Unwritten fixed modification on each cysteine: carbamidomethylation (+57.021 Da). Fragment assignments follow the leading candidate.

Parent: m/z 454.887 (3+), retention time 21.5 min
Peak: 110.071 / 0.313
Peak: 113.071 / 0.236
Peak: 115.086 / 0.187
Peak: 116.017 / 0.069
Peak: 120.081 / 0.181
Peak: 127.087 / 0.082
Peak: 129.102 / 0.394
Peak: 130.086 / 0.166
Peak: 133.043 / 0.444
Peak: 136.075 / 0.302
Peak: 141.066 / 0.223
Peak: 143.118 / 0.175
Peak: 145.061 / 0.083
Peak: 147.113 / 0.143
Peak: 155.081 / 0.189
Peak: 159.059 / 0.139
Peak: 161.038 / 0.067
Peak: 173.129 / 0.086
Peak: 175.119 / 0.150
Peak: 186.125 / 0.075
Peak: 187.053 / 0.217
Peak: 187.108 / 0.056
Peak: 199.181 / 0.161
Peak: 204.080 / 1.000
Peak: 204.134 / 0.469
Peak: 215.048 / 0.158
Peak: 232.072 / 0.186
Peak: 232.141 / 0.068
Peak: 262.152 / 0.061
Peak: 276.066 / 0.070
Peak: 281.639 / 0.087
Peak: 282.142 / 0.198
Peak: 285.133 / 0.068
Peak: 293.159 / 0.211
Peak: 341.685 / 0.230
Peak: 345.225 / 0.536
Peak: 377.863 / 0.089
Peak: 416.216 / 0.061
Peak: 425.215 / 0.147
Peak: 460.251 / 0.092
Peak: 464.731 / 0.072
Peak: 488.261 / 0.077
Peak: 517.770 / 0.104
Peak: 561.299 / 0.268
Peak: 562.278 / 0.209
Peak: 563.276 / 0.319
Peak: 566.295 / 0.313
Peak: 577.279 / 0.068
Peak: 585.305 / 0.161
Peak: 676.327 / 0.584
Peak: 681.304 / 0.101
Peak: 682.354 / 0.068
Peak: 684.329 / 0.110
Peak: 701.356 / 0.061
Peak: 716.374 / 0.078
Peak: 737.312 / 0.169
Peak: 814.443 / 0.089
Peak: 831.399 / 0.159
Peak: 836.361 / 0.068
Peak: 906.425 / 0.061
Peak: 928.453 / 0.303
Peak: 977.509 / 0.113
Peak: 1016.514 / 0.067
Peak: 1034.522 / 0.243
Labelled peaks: 147.113 -> y1 +K; 204.134 -> y2 +G; 416.216 -> y4 +PD; 701.356 -> y6 +RE; 814.443 -> y7 +L; 977.509 -> y8 +Y; 1034.522 -> y9 +G; 517.770 -> y9 2+; 566.295 -> y10 2+ +P; 377.863 -> y10 3+; 232.072 -> b2 +CA; 129.102 -> y1-H2O; 130.086 -> y1-NH3; 186.125 -> y2-H2O; 187.108 -> y2-NH3; 684.329 -> y6-NH3; 1016.514 -> y9-H2O; 133.043 -> a1; 204.080 -> a2; 716.374 -> int PGYLRE; 136.075 -> imm(Y)
Plausible peptides:
- CAPGYLREPDGK	firm
Modifications: only the fixed ones
Formula: C58H91N17O19S
Cleavages seen: 8 of 11
Protein: Low-density lipoprotein receptor-related protein 2 (LRP2, P98164)
Position in protein: 3178-3189
Organism: Homo sapiens
Neutral mass: 1361.639 Da

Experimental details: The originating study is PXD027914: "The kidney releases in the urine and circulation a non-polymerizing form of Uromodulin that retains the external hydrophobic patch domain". The sample was prepared from Homo sapiens. The sample: material: urine; method: Orbitrap Exploris 480, FAIMS 3 compensation voltages, 180 min gradient. The digestion used trypsin. Note that fragmentation was by HCD.